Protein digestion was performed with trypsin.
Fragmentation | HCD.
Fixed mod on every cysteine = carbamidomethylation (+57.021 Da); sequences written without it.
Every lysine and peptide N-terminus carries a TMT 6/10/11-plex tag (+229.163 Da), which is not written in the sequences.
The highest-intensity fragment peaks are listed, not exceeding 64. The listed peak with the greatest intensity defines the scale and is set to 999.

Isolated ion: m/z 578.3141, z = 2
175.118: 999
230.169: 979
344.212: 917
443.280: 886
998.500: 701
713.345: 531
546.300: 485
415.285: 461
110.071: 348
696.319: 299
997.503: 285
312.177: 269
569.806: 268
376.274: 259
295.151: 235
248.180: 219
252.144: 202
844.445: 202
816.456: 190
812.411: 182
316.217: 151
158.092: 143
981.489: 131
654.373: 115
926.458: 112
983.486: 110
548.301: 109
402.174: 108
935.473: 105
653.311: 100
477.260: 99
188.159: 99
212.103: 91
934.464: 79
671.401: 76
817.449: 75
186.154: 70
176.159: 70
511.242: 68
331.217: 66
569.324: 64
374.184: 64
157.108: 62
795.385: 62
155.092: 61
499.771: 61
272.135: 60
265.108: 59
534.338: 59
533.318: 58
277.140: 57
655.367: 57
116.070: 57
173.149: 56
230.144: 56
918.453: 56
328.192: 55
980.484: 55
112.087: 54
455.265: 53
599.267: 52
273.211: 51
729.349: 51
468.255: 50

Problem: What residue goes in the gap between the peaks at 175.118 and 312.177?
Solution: A residue mass of 137.059, that of histidine (H), matches the observed gap of 137.059.

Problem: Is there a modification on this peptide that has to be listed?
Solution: Yes. To report: oxidation to kynurenine on W5.

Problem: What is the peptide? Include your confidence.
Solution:
1. NVPNW(+3.99)HR (probable)

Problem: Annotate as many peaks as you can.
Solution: 110.071 [imm. H], 112.087 [imm. R-NH3], 157.108 [y1-H2O], 158.092 [y1-NH3], 175.118 [y1], 212.103 [int PN], 230.169 [whole tag], 295.151 [y2-NH3], 312.177 [y2], 316.217 [a1], 344.212 [b1], 402.174 [int PNW(+3.99)], 415.285 [a2], 443.280 [b2], 599.267 [y4-NH3], 654.373 [b4], 696.319 [y5-NH3], 713.345 [y5], 795.385 [y6-NH3], 812.411 [y6], 816.456 [a5], 844.445 [b5]

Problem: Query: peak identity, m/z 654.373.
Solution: m/z 654.373: b4, the first 4 residues (NVPN), charge 1+.

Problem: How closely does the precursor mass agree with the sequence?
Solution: The calculated m/z comes out at 578.3147, for an error of -1.0 ppm.